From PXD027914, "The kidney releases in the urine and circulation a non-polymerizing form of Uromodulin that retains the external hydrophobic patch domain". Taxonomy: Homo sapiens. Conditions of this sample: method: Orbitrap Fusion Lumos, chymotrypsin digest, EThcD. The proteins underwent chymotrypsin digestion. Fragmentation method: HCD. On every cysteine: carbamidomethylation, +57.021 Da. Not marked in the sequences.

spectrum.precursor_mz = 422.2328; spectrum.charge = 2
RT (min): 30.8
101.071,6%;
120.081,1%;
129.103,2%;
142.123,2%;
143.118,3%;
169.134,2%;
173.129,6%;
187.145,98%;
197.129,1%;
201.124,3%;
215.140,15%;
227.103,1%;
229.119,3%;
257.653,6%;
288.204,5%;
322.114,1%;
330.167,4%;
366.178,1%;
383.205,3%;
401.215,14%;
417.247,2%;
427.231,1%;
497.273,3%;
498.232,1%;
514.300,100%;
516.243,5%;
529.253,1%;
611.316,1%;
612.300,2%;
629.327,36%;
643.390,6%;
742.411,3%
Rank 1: TLDPERL (confidence 99%)
Modifications: none
Elemental formula: C36H62N10O13
Calculated mass: 842.4498 Da
Intensity explained: 85%
Backbone bonds with an ion: 5 of 6
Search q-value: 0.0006
Protein match: Complement C3 (C3, P01024)
Measured neutral mass: 842.451 Da
Specificity: one end was not made by the enzyme
Residues the ladder does not order: R6-L7
Explained peaks:
514.300,y4+
187.145,a2+
629.327,y5+
215.140,b2+
257.653,y4++
288.204,y2+
330.167,b3+
497.273,y4-NH3+
383.205,int. PER
742.411,y6+
229.119,int. LD
201.124,int. LD-CO
417.247,y3+
612.300,y5-NH3+
611.316,y5-H2O+
227.103,int. PE
197.129,b2-H2O+
498.232,int. DPER